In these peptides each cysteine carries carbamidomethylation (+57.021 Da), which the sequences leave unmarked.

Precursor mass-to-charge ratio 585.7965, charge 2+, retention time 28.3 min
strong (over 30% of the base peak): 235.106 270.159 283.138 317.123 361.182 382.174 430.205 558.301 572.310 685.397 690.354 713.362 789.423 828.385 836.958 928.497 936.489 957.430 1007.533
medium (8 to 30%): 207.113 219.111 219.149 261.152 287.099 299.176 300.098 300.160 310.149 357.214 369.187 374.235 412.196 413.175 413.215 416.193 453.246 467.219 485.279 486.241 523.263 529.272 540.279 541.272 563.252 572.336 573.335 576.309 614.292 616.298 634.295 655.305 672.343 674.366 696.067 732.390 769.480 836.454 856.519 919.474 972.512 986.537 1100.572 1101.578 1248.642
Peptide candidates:
1. YAFVNW(+15.99)INK - high, 90%
Elemental formula: C57H79N13O14
Precursor error: -7.3 ppm
Share of listed intensity explained: 38%
Bonds covered: 7 of 8
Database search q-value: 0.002
Measured neutral mass: 1169.578 Da
Peak assignments:
207.113 a2
235.106 b2
261.152 y2
357.214 y3-NH3
361.182 int(FVN)
374.235 y3
382.174 b3
416.193 int(VNW(+15.99))
430.205 int(NW(+15.99)I)
529.272 int(VNW(+15.99)I)
558.301 y4-H2O
576.309 y4
690.354 y5
789.423 y6
919.474 y7-NH3
936.489 y7
1007.533 y8

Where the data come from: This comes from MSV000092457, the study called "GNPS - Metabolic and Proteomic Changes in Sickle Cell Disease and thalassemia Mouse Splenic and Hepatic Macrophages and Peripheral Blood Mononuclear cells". Source species: Mus musculus. The sample: material: spleen macrophages; health: beta-thalassemia; genotype: Hbbth3/+ (heterozygous beta1/beta2 globin deletion). Protease: trypsin. Measurements were performed with timsTOF Pro 2 as the instrument.